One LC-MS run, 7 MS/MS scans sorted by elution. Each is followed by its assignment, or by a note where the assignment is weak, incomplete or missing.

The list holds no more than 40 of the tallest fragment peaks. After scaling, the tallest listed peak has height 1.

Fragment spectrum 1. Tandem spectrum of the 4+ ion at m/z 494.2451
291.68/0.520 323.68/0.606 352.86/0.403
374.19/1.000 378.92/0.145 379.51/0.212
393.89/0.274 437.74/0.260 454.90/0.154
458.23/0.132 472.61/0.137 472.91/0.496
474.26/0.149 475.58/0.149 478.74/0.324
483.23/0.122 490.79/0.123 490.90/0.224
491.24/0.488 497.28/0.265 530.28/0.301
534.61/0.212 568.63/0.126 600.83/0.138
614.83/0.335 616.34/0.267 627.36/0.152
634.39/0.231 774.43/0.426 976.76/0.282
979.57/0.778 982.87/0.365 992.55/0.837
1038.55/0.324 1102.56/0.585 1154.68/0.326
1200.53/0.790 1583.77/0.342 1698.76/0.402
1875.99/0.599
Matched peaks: none
Peptide matches: unidentified

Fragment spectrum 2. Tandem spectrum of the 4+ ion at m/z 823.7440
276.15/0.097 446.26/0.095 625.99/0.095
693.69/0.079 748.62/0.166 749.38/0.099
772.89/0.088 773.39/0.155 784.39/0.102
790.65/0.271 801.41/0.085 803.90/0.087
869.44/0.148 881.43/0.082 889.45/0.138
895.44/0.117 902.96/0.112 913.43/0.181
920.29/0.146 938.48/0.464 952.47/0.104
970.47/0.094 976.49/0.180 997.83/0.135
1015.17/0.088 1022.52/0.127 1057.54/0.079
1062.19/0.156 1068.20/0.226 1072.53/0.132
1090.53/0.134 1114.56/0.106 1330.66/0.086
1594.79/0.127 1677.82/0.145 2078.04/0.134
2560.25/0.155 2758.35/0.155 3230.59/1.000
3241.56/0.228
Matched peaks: none
Peptide matches: unknown

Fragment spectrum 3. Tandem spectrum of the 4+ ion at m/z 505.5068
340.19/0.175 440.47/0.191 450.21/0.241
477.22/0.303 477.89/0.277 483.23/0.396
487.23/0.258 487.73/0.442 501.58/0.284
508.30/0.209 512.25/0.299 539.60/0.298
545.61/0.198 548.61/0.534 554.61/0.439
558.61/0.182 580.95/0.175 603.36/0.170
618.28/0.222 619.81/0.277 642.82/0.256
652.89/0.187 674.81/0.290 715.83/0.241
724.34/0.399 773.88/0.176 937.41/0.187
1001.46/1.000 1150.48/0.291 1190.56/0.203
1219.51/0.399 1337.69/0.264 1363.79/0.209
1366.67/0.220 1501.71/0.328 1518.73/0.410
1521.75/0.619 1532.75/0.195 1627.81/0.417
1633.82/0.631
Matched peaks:
  554.61 b15^3
  724.34 b13^2
  483.23 b13^3
  674.81 b12^2
  715.83 b13-NH3^2
  450.21 b12^3
  340.19 y3-H2O
Peptide matches:
#1 PDLSSHNNHM(ox)AKVLTPEL (possible)

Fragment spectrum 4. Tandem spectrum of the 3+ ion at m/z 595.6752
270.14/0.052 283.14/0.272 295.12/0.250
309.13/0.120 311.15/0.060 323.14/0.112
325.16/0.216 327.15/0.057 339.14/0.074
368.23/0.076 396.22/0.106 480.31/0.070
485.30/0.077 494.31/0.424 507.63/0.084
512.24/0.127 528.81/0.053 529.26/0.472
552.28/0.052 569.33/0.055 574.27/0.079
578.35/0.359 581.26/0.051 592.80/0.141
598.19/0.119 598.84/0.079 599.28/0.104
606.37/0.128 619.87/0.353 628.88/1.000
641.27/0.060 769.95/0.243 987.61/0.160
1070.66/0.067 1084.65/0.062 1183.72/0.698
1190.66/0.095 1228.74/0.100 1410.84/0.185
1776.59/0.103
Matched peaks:
  628.88 b11^2
  529.26 y5
  494.31 b8^2
  578.35 b10^2
  619.87 b11-H2O^2
  283.14 int PGQ
  769.95 b14^2
  1410.84 b13
  987.61 b8
  512.24 y5-NH3
  396.22 int PGQL
  485.30 b8-H2O^2
  1084.65 b9
  270.14 int PAT
  552.28 int PATPGQ
Peptide matches:
#1 RKKIQFSVPATPGQLD (probable)
Modifications: none
Intensity explained: 56%
Bond coverage: 6 of 15
Protein's organism: Camelus dromedarius

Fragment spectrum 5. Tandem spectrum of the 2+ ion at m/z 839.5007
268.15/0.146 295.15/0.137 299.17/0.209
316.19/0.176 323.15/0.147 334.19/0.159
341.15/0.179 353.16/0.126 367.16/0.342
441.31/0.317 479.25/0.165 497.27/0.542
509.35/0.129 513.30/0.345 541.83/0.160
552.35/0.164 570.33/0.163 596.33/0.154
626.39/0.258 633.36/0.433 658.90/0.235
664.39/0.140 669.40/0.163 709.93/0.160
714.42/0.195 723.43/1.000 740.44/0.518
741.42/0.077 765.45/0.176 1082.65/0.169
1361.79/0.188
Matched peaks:
  723.43 b13^2
  497.27 y4
  740.44 b7
  513.30 b5
  626.39 b6
  299.17 b3-H2O
  714.42 b13-H2O^2
  1361.79 y12
  765.45 b14-NH3^2
  316.19 y3-H2O
  1082.65 b10
  479.25 y4-H2O
  552.35 int PVLNK
  541.83 b10^2
  334.19 y3
  596.33 y5
  664.39 b12-NH3^2
Peptide matches:
#1 STKPVLNKLTVYTTL (confident)
Modifications: none
Intensity explained: 63%
Bond coverage: 8 of 14
Protein's organism: Camelus dromedarius

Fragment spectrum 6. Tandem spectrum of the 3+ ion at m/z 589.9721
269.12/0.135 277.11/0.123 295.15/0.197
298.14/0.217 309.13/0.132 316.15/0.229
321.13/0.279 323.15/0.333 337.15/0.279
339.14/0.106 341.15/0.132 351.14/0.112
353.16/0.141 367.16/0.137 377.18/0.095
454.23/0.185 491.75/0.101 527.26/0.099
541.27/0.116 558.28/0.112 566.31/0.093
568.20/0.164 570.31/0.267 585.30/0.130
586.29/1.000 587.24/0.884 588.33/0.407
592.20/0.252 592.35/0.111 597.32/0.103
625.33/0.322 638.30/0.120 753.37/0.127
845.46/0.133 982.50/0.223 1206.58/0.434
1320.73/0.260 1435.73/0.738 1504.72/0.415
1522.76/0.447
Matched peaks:
  1435.73 b13
  1522.76 b14
  1504.72 b14-H2O
  588.33 b10-NH3^2
  625.33 b11^2
  1320.73 b12
  316.15 y3-NH3
  982.50 b8
  454.23 int PLGAD
  845.46 b7
  585.30 b5
  753.37 b14-NH3^2
  541.27 int PLGADS
  491.75 b8^2
  527.26 y10-NH3^2
Peptide matches:
#1 KTPEELFHPLGADSQV (probable)
Modifications: none
Intensity explained: 40%
Bond coverage: 7 of 15
Protein's organism: Camelus dromedarius

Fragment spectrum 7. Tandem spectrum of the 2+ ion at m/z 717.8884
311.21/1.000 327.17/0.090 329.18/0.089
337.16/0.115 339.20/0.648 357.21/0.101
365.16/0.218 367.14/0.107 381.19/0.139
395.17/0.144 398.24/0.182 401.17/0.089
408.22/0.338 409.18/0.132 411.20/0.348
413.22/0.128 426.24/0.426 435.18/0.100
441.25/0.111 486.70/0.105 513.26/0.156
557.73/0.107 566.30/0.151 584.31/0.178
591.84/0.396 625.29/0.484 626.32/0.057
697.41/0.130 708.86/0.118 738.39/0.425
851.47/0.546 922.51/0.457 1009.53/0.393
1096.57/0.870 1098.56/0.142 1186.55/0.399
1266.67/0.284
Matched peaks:
  311.21 a4
  1096.57 y10
  339.20 b4
  851.47 y7
  625.29 y5
  922.51 y8
  426.24 b5
  738.39 y6
  591.84 b12^2
  1009.53 y9
  408.22 b5-H2O
  1266.67 y12
  398.24 a5
  584.31 b7
  513.26 b6
  566.30 b7-H2O
  697.41 b8
  708.86 p-H2O^2
  329.18 int AGLS
  626.32 b13-H2O^2
Peptide matches:
#1 PAGLSSALLRTDSF (confident)
Modifications: none
Intensity explained: 74%
Bond coverage: 8 of 13
Protein's organism: Camelus dromedarius

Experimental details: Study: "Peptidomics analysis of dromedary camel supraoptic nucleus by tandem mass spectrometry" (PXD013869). Biological source: Camelus dromedarius. Sample conditions: run type: fraction series; material: supraoptic nucleus; setting: summer; extract: aqueous 2,5-dihydroxybenzoic acid extract, C18 HPLC fraction. Protease: none. Acquired on impact HD.